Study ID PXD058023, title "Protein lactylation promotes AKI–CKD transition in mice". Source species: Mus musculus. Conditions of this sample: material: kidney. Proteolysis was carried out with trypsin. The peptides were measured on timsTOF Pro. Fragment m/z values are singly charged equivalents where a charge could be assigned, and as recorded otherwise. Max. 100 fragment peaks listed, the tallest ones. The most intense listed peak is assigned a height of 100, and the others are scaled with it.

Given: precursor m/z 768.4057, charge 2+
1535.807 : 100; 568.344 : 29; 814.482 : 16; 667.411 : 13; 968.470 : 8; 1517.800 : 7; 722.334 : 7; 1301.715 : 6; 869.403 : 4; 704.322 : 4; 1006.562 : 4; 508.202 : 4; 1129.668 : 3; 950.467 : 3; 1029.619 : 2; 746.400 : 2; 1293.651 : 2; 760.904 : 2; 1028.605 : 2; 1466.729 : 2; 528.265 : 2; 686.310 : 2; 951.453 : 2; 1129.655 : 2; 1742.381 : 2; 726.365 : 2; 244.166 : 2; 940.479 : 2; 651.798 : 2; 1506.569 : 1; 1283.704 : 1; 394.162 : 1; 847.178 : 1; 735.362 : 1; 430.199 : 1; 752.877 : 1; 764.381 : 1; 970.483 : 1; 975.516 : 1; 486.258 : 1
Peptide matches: {"SFGDTK[+86.0368]FVPNLPK": "very likely, 90%"}
Modified residues: hydroxyisobutyrylation on K6 | Error: -4.1 ppm | Share of listed intensity explained: 82% | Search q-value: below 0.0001 | Neutral mass: 1534.797 Da | Stretches of unproven order: S1-F2, G3-D4, P9-L11, P12-K13
Explained peaks: 244.166 -> y2, 508.202 -> b5, 568.344 -> y5, 667.411 -> y6, 704.322 -> b6-H2O, 722.334 -> b6, 814.482 -> y7, 869.403 -> b7, 940.479 -> a8, 950.467 -> b8-H2O, 951.453 -> b8-NH3, 968.470 -> b8, 1028.605 -> y8, 1129.655 -> y9, 1283.704 -> y11-H2O, 1301.715 -> y11, 1535.807 -> precursor